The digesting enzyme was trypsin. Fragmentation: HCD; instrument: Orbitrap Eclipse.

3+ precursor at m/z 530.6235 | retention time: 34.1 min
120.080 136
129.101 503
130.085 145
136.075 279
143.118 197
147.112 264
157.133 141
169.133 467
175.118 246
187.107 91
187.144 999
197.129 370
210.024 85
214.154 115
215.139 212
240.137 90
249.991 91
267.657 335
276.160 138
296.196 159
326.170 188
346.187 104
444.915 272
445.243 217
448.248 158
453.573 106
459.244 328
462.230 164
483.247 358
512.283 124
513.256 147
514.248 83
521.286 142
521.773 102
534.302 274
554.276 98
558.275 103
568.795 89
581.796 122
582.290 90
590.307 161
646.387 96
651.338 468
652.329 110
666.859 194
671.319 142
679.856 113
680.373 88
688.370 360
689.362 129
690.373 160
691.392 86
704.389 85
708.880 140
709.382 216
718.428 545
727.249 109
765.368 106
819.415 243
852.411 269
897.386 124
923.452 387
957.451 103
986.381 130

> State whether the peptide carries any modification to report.
Yes. On the peptide: citrullination on R6.

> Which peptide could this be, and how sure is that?
TIPVVR[+0.9840]ASNPAHNGR
How sure: 90%

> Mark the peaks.
y1+ 175.118; a2+ 187.144; b2-H2O+ 197.129; b2+ 215.139; int. PVV 296.196; y6++ 326.170; y3+ 346.187; y13+++ 459.244; y9++ 462.230; y4+ 483.247; y5+ 554.276; y11-NH3++ 581.796; y11++ 590.307; y6+ 651.338; b13++ 679.856; y13++ 688.370; y7+ 765.368; y8+ 852.411; y9+ 923.452